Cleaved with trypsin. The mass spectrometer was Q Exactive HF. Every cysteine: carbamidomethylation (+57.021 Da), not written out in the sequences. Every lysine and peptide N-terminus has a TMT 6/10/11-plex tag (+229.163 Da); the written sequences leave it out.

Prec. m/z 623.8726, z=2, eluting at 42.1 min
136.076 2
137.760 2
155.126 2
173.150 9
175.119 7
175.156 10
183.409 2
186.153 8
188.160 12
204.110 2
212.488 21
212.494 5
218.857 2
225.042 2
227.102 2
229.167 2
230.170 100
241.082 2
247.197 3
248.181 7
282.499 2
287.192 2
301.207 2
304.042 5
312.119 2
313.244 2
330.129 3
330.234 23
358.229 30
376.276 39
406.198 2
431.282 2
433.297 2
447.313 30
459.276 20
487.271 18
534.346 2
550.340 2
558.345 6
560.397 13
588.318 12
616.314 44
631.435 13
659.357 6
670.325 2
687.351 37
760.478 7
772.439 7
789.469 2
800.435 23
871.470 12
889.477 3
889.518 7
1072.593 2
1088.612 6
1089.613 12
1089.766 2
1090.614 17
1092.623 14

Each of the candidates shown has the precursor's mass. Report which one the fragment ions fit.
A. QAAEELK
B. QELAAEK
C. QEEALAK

The peptide is QEEALAK (C).

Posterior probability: 99%
Peak assignments:
230.17  tag ion
312.12  internal-EEA-H2O
330.13  internal-EEA
330.23  a1
358.23  b1
376.28  y1
447.31  y2
459.28  a2
487.27  b2
560.40  y3
588.32  a3
616.31  b3
631.44  y4
659.36  a4
670.33  b4-NH3
687.35  b4
760.48  y5
772.44  a5
800.44  b5
871.47  b6
889.52  y6